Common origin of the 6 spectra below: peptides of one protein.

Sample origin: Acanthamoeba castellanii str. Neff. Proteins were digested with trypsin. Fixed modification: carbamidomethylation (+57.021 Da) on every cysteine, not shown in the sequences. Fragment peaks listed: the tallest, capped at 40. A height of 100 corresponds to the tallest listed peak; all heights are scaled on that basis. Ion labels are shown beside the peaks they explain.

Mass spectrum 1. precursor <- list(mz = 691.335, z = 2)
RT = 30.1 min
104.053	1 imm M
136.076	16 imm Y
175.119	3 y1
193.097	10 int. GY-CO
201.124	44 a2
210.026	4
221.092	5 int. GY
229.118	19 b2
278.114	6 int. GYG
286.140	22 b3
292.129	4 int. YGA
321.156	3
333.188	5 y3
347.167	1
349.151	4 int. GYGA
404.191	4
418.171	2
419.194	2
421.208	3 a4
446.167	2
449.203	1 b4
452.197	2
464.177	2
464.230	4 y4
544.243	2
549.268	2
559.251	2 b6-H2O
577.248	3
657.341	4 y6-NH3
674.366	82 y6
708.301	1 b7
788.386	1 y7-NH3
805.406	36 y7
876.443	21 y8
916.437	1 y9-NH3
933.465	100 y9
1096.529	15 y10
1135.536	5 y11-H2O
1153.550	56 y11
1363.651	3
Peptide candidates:
1. DIGYGAMPLMGTR	0.99

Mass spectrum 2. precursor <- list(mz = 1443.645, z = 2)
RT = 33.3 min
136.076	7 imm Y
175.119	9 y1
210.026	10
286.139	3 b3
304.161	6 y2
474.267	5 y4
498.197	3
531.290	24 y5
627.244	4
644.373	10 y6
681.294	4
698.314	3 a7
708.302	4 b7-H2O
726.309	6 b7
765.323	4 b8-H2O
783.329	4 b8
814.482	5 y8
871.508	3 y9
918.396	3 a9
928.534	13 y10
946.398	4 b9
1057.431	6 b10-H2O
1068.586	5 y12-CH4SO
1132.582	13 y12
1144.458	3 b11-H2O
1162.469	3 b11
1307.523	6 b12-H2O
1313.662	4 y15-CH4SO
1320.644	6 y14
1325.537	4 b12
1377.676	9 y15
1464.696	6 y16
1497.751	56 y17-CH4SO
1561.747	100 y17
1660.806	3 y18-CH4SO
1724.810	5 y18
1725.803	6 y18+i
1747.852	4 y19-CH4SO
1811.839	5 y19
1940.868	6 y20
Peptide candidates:
1. DLGYGGYGYESYPSGGMGM[Oxidation]GGGLLGGIER	0.98

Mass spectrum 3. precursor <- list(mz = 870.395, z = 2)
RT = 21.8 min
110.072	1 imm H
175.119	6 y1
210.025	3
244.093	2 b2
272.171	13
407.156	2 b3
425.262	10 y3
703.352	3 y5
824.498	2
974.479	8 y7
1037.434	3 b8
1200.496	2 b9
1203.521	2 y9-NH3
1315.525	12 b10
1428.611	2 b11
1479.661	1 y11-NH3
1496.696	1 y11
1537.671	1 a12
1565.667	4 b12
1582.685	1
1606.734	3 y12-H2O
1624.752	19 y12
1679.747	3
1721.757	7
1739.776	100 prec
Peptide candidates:
1. DQYLMDRDYDLHR	0.99

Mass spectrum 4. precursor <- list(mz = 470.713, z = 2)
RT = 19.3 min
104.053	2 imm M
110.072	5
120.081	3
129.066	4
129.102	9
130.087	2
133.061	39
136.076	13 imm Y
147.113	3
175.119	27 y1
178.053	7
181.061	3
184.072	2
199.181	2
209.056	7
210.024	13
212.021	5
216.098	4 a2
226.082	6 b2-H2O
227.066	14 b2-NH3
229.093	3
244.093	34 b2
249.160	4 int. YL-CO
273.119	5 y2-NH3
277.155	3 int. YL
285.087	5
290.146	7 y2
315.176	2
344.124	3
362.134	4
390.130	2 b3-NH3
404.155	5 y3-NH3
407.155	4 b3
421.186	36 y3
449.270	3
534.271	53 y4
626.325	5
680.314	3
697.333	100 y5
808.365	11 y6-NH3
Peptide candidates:
1. DQYLMDR	0.99

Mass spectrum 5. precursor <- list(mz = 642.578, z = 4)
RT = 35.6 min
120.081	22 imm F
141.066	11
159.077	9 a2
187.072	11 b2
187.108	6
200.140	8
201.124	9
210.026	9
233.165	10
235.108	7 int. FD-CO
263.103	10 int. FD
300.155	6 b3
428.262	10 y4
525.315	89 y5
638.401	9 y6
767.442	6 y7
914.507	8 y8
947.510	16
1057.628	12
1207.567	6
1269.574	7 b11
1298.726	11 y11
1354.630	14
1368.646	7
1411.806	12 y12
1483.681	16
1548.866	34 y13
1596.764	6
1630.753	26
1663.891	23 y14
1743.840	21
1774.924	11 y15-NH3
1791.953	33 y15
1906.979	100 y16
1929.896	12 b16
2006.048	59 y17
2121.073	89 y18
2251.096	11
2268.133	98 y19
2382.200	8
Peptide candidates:
1. ADIFDVDQDHLRVEFELPGVPR	0.99

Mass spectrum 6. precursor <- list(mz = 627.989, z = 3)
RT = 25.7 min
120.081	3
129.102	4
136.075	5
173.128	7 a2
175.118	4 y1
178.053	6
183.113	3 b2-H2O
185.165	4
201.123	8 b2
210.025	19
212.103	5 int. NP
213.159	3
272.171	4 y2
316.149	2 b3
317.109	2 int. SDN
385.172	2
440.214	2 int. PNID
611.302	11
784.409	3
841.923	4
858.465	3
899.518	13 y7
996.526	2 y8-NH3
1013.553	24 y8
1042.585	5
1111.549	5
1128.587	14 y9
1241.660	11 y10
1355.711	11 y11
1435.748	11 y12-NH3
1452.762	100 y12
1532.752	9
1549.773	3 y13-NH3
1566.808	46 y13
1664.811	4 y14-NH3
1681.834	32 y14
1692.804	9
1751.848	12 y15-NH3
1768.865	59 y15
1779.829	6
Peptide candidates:
1. ISDNPNIDNATLWRPR	0.99

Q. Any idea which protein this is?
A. Hsp20/alpha crystallin superfamily protein (ACA1_209250, L8GZP5).

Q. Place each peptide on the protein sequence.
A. DQYLMDR (35-41), DQYLMDRDYDLHR (35-47), DIGYGAMPLMGTR (116-128), DLGYGGYGYESYPSGGMGMGGGLLGGIER (169-197), ISDNPNIDNATLWRPR (257-272), ADIFDVDQDHLRVEFELPGVPR (273-294).

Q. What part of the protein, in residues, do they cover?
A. They account for 93 of the protein's 414 residues (22%).